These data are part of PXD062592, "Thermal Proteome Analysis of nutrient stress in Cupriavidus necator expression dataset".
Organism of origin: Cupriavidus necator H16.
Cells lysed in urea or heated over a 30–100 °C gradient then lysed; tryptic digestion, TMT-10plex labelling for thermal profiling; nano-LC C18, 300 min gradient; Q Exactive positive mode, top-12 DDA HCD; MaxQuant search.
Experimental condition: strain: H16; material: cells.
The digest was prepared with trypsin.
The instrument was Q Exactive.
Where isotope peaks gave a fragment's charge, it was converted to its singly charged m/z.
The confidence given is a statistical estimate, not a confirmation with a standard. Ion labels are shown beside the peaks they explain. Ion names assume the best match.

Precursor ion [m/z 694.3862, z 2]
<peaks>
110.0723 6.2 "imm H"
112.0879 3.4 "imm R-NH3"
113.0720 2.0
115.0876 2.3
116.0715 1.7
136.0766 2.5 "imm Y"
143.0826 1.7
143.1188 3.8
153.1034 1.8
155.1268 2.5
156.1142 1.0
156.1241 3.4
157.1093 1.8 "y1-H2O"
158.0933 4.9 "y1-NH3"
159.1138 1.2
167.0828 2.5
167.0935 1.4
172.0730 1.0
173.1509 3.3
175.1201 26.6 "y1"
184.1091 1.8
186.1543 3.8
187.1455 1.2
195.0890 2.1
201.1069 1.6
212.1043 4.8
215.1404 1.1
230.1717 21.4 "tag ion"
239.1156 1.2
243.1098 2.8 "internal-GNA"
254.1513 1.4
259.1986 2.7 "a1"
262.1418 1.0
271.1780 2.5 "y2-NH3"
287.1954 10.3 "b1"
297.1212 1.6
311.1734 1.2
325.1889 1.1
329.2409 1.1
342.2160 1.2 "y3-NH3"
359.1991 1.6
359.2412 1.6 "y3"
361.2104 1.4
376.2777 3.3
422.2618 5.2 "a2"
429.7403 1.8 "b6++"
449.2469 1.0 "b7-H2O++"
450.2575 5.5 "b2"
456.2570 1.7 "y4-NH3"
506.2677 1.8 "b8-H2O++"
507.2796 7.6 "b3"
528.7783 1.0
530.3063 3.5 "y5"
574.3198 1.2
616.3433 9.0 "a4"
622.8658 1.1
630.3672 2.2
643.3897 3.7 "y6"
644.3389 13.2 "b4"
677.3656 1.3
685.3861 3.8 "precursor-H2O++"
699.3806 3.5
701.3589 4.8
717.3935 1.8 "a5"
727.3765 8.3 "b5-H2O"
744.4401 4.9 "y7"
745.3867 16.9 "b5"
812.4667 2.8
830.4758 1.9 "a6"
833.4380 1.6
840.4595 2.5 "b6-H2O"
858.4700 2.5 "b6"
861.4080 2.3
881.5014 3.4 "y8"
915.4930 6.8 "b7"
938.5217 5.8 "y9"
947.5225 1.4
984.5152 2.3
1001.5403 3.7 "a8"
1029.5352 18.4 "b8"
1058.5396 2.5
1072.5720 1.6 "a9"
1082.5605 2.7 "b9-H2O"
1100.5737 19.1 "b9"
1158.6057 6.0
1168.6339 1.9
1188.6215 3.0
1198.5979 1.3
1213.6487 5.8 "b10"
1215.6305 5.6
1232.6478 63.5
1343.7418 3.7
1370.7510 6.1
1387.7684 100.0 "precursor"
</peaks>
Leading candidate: (tmt)-GYGHTLGNALR
P(correct): 0.99
Could also be: none in contention
Calculated mass: 1386.7571 Da
Error: +0.5 ppm
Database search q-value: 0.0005
Protein: DNA-directed RNA polymerase subunit alpha (rpoA, Q0K645)
Location: 31-41